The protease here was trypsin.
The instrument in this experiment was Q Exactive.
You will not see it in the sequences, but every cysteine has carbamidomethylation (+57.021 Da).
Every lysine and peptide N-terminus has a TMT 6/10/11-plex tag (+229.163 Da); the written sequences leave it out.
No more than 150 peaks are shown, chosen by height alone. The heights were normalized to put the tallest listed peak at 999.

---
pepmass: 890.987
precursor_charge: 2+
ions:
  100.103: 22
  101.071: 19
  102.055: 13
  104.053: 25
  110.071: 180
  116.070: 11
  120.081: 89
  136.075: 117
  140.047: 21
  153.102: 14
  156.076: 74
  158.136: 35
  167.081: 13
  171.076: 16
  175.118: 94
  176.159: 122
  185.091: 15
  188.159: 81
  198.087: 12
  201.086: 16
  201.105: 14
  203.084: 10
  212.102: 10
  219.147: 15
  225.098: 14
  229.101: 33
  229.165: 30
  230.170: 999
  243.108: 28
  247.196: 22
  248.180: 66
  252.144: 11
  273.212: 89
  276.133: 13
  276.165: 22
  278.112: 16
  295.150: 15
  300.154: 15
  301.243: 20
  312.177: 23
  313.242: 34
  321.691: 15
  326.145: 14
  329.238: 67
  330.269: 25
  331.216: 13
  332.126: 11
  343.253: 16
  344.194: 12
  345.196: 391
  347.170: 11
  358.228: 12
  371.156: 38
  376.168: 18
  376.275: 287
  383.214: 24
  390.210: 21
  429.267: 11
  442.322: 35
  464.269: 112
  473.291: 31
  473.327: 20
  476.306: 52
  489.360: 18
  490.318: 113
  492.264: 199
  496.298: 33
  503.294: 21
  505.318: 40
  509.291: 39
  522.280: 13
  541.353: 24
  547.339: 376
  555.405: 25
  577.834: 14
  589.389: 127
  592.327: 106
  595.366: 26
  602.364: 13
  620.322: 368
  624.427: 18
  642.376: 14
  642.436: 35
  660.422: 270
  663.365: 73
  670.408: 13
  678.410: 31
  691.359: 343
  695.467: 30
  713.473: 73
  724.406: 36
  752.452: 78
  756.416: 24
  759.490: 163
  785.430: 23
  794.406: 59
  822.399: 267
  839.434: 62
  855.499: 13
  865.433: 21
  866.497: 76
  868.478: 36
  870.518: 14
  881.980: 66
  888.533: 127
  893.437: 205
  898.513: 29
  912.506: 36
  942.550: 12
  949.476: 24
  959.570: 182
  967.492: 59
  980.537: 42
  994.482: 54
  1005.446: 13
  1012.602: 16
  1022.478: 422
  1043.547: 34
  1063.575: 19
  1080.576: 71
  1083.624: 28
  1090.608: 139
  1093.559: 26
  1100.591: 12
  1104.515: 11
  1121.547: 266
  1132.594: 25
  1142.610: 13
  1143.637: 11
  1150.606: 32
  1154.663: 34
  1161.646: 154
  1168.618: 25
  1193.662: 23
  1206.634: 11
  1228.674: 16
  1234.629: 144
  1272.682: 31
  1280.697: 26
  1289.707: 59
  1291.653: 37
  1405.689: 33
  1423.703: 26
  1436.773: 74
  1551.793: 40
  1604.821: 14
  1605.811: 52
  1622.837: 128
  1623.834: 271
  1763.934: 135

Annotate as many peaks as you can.
| m/z | ion |
|---|---|
| 376.28 | y1 +K |
| 490.32 | y2 +N |
| 547.34 | y3 +G |
| 660.42 | y4 +L |
| 759.49 | y5 +V |
| 888.53 | y6 +E |
| 959.57 | y7 +A |
| 1090.61 | y8 +M |
| 1161.65 | y9 +A |
| 1289.71 | y10 +Q |
| 1436.77 | y11 +F |
| 345.20 | b1 +D |
| 492.26 | b2 +F |
| 620.32 | b3 +Q |
| 691.36 | b4 +A |
| 822.40 | b5 +M |
| 893.44 | b6 +A |
| 1022.48 | b7 +E |
| 1121.55 | b8 +V |
| 1234.63 | b9 +L |
| 1291.65 | b10 +G |
| 1405.69 | b11 +N |
| 473.29 | y2-NH3 |
| 870.52 | y6-H2O |
| 942.55 | y7-NH3 |
| 1143.64 | y9-H2O |
| 1272.68 | y10-NH3 |
| 1005.45 | b7-NH3 |
| 1104.52 | b8-NH3 |
| 464.27 | a2 |
| 592.33 | a3 |
| 663.37 | a4 |
| 794.41 | a5 |
| 994.48 | a7 |
| 1093.56 | a8 |
| 1206.63 | a9 |
| 881.98 | parent-H2O++ |
| 201.09 | internal AE |
| 203.08 | internal AM |
| 276.13 | internal FQ |
| 300.15 | internal AEV |
| 332.13 | internal MAE |
| 347.17 | internal FQA |
| 101.07 | imm(Q) |
| 102.06 | imm(E) |
| 104.05 | imm(M) |
| 120.08 | imm(F) |
| 230.17 | cleaved tag |

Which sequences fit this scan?
DFQAMAEVLGNK
Assignment confidence: very high

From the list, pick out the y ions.
y1, y2, y3, y4, y5, y6, y7, y8, y9, y10 and y11.

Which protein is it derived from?
REST corepressor 3 (NEMVEDRAFT_v1g129837, A7SSF7), residues 302 to 313.

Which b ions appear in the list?
b1, b2, b3, b4, b5, b6, b7, b8, b9, b10 and b11.